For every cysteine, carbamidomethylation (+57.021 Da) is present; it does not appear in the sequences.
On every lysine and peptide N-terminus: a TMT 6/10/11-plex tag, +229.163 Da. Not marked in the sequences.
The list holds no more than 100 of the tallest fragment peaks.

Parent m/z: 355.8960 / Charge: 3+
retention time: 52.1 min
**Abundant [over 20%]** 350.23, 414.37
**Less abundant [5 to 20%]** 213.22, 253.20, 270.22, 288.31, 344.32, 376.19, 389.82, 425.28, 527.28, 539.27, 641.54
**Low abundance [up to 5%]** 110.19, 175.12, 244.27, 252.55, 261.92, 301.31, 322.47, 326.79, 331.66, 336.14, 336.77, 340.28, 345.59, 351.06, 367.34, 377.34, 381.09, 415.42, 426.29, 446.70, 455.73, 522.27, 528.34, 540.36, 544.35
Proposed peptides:
1. ALINHIR: 99%
Mods: only the fixed ones; Chemical formula: C45[13C]4H85N14[15N]O11; Precursor mass error: +0.4 ppm; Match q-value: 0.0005; Species: Paratrimastix pyriformis; Measured neutral mass: 1064.666 Da
Explained peaks: {"350.23": "precursor-18(3+)", "414.37": "b2", "425.28": "y3", "539.27": "y4", "288.31": "y2", "527.28": "b3", "389.82": "b5(2+)", "641.54": "b4", "213.22": "y3(2+)", "175.12": "y1", "110.19": "immonium H", "415.42": "b2 M+1", "528.34": "b3 M+1", "540.36": "y4 M+1", "426.29": "y3 M+1"}

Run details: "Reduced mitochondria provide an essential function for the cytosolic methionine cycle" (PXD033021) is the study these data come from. Organism: Paratrimastix pyriformis. The sample: material: cells; tmt channels: differential centrifugation subcellular fractions (LOPIT). Protease used: trypsin. MS instrument: Orbitrap Fusion | fragmentation: CID. The fragment scans are low resolution (about ±0.5 m/z).